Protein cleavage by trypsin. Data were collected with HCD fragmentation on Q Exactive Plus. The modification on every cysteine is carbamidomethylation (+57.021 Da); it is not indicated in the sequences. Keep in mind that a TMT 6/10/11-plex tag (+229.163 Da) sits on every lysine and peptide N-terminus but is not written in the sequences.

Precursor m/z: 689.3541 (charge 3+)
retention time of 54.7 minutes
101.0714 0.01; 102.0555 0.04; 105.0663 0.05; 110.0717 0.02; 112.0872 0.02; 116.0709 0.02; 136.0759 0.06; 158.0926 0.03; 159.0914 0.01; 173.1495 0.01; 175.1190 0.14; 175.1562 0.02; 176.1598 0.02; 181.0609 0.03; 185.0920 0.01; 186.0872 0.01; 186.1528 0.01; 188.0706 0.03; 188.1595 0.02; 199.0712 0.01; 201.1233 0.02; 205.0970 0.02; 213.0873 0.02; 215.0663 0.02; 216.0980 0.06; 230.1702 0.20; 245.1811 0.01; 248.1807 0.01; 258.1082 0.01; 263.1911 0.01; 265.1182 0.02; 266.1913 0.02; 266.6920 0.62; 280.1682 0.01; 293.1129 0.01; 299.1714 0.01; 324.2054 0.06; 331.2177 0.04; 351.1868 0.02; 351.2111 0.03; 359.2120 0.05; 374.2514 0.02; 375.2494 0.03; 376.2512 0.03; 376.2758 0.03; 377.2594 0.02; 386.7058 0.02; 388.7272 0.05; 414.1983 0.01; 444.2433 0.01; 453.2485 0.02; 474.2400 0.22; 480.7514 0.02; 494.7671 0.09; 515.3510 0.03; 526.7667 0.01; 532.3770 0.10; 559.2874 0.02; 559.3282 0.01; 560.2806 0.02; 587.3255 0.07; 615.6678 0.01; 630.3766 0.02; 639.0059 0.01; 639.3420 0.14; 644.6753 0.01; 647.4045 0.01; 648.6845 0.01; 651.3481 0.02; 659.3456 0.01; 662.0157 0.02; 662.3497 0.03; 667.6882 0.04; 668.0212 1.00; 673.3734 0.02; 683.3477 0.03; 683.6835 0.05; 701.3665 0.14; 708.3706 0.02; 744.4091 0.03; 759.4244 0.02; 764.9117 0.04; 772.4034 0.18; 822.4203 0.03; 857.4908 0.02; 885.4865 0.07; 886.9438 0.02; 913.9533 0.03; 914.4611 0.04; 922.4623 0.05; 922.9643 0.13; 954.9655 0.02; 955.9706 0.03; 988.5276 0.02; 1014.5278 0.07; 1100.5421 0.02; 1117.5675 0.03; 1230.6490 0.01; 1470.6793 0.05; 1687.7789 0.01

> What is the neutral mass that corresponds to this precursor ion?
Taking the proton mass 1.00728 off the m/z and then multiplying by 3 gives 2065.040 Da.

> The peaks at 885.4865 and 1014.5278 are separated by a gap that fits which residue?
With a residue mass of 129.0426, glutamate (E) matches the gap of 129.0413.

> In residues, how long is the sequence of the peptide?
The peptide is 13 residues long.

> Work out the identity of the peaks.
175.1190 → y1
532.3770 → y2
266.6920 → y2++
647.4045 → y3
324.2054 → y3++
388.7272 → y4++
453.2485 → y5++
526.7667 → y6++
683.3477 → y9++
359.2120 → b1
474.2400 → b2
587.3255 → b3
701.3665 → b4
772.4034 → b5
885.4865 → b6
1014.5278 → b7
158.0926 → y1-NH3
515.3510 → y2-NH3
630.3766 → y3-NH3
759.4244 → y4-NH3
444.2433 → y5-H2O++
988.5276 → y6-CH4SO
494.7671 → y6-CH4SO++
1117.5675 → y7-CH4SO
1230.6490 → y8-CH4SO
651.3481 → y9-CH4SO++
1470.6793 → b11-CH4SO
331.2177 → a1
559.3282 → a3
673.3734 → a4
744.4091 → a5
857.4908 → a6
668.0212 → prec-CH4SO+++
683.6835 → prec-NH3+++
299.1714 → INA internal
414.1983 → DINA internal
102.0555 → imm. E
112.0872 → imm. R-NH3
230.1702 → cleaved tag

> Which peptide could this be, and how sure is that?
EDINAIEM[+15.9949]EEDKR, very strong, 99%

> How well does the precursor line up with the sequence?
A theoretical m/z of 689.3541 puts the error at +0.1 ppm.